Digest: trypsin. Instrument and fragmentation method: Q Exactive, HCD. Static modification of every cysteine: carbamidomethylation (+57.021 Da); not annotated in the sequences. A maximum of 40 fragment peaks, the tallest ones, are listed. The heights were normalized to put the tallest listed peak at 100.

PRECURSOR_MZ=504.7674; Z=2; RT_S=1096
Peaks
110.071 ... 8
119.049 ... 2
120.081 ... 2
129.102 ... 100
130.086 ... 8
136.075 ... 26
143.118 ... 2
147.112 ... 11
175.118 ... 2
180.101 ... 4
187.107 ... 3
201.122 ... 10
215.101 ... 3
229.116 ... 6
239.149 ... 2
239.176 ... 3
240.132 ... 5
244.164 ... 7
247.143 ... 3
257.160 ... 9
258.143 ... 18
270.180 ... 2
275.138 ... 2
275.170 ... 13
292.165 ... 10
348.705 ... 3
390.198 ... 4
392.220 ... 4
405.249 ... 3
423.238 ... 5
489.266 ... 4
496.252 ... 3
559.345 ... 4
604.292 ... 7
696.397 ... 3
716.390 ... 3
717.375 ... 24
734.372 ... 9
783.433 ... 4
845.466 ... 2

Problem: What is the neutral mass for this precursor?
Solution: Neutral mass = 2 × (m/z − 1.00728) = 1007.520 Da.

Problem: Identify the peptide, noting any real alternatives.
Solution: YKLN[Deamidated]VDQK
Posterior probability: 99%

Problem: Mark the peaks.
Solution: 129.102 y1-18, 130.086 y1-17, 136.075 imm. Y, 147.112 y1, 187.107 int. N[Deamidated]V-28, 201.122 int. LN[Deamidated]-28, 215.101 int. N[Deamidated]V, 229.116 int. LN[Deamidated], 257.160 y2-18, 258.143 y2-17, 275.138 b2-17, 275.170 y2, 292.165 b2, 390.198 y3, 405.249 b3, 423.238 y7^2, 489.266 y4, 496.252 p-17^2, 604.292 y5, 717.375 y6, 734.372 b6, 845.466 y7

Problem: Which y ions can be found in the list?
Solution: y1, y2, y3, y4, y5, y6 and y7.

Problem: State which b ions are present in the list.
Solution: b2, b3 and b6.

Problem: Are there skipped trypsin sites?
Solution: No cut occurred after K2, so the count is 1.

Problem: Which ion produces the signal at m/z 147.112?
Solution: That peak, m/z 147.112, is y1: the last residue (K), charge 1+.